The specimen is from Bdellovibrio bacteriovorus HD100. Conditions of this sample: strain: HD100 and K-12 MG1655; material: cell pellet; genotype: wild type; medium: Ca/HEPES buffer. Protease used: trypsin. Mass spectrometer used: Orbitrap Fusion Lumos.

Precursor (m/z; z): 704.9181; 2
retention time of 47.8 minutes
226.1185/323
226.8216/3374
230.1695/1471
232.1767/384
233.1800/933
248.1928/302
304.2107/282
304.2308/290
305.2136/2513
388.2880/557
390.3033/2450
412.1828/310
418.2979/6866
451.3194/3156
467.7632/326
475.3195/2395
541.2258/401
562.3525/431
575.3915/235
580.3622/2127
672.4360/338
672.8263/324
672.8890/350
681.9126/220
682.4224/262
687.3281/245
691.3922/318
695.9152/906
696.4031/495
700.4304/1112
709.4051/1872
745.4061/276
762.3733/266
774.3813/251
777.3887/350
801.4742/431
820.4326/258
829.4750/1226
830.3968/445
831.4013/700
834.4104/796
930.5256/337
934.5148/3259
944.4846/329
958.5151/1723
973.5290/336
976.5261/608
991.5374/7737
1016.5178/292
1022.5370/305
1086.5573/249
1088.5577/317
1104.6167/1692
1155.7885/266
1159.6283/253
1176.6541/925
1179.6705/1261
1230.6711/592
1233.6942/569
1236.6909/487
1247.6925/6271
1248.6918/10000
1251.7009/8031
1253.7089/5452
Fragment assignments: 451.3194 y1 +K[+304.2071], 580.3622 y2 +E, 709.4051 y3 +E, 934.5148 y5 +PQ, 467.7632 y5++, 991.5374 y6 +G, 418.2979 b1 +[+304.2071]-L, 475.3195 b2 +G, 700.4304 b4 +PQ, 829.4750 b5 +E, 958.5151 b6 +E, 562.3525 y2-H2O, 691.3922 y3-H2O, 820.4326 y4-NH3, 973.5290 y6-H2O, 682.4224 b4-H2O, 390.3033 a1, 672.4360 a4, 801.4742 a5, 930.5256 a6, 695.9152 p-H2O++, 696.4031 p-NH3++, 226.1185 PQ internal, 412.1828 GPQE internal, 305.2136 cleaved tag
Matches:
#1 [+304.2071]-LGPQEEK[+304.2071]: very high, 98%
Modifications: a TMTpro tag on the N-terminus and a TMTpro tag on K7 | Monoisotopic mass: 1407.8219 Da | Bond coverage: 5 of 6 | From protein: Methyltransferase-related protein (Bd1311, Q6MNE7) | Location: 41-47 | Species: Bdellovibrio bacteriovorus | Measured neutral mass: 1407.822 Da | Order not shown by the fragments: P3-Q4